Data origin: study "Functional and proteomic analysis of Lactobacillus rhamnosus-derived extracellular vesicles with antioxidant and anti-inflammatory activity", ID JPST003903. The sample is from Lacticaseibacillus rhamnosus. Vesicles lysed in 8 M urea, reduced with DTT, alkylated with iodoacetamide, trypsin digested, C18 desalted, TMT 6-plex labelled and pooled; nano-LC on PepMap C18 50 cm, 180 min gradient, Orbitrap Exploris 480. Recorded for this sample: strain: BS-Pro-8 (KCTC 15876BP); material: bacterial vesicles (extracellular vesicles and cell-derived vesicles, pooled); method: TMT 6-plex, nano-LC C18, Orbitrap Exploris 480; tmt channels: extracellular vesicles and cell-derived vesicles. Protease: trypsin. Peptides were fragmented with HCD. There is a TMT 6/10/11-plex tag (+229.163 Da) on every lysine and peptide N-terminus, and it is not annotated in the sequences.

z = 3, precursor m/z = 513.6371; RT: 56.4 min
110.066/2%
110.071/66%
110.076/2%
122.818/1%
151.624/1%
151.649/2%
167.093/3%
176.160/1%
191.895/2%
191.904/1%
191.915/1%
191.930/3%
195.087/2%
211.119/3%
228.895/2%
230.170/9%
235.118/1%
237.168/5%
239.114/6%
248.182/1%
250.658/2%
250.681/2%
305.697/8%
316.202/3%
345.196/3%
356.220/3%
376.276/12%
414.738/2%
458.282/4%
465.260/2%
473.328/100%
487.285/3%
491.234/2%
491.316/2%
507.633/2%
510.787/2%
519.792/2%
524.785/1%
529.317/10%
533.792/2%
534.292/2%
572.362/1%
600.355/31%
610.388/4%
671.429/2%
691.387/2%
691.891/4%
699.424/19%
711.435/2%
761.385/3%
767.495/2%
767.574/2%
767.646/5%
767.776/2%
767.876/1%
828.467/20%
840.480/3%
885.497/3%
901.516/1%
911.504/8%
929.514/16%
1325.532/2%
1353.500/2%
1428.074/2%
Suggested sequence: DIAAVETHPK
ID confidence: confident
Modifications: only the fixed ones
Error: +1.6 ppm
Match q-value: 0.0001
From protein: Translation initiation factor IF-3 (infC, A0A0E3D3X0)
Location: 141-150
Species: Lacticaseibacillus rhamnosus
Residues whose order the peaks leave open: none
Assigned peaks:
ion	m/z
y1	376.276
y2	473.328
y2^2	237.168
y3	610.388
y3^2	305.697
y4	711.435
y4^2	356.220
y5	840.480
b1	345.196
b2	458.282
b3	529.317
b4	600.355
b5	699.424
b6	828.467
b7	929.514
b8^2	533.792
b7-H2O	911.504
b8-H2O^2	524.785
a4	572.362
a5	671.429
a7	901.516
prec-H2O^3	507.633
internal TH-CO	211.119
internal HP	235.118
internal TH	239.114
immonium H	110.071
tag ion	230.170